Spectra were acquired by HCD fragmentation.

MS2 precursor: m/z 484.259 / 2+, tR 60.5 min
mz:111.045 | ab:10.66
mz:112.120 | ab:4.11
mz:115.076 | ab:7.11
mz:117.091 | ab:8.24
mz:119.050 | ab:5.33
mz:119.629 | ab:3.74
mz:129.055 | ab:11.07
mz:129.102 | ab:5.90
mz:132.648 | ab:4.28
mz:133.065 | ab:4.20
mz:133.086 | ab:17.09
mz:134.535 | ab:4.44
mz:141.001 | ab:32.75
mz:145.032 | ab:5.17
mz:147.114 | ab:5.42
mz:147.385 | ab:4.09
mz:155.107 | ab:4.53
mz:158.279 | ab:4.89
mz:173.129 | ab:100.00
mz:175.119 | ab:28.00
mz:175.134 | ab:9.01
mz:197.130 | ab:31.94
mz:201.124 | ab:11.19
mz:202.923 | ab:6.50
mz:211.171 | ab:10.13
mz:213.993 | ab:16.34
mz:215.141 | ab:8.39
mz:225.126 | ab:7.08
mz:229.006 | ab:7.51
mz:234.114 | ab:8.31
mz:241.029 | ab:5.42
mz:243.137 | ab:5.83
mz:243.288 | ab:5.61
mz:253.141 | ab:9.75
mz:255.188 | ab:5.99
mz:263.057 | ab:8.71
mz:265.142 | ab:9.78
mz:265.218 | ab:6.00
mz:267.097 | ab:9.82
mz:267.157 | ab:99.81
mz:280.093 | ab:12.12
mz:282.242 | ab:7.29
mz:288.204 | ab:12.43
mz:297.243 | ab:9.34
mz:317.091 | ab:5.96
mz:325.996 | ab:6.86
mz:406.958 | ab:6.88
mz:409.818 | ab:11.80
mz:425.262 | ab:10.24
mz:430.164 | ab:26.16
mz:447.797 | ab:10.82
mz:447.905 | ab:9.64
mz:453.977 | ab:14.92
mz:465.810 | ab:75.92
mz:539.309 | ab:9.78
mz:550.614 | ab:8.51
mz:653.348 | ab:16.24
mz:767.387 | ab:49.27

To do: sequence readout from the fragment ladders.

For the precursor at m/z 484.259 in charge state 2+, the neutral mass is 966.503 Da.

Start at 19.018 (water plus a proton) and follow the y series from the C-terminus:
y1 175.119: +156.101 = R
y2 288.204: +113.085 = L/I
y3 425.262: +137.058 = H
y4 539.309: +114.047 = N
y5 653.348: +114.039 = N
y6 767.387: +114.039 = N
Gap from the last y ion to MH+: 200.12 = a gap that could be L/I + S, or T + V

These steps get as far as <gap 200.12>NNNHLR, leaving the gaps open. Each L may be isoleucine.

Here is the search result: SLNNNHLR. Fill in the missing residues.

- SL: calculated 200.116, observed 200.12
The whole peptide comes to 966.500 Da, against 966.503 measured.

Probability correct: 0.99
Peak assignments: 173.129 [a2], 175.119 [y1], 201.124 [b2], 288.204 [y2], 425.262 [y3], 539.309 [y4], 653.348 [y5], 767.387 [y6]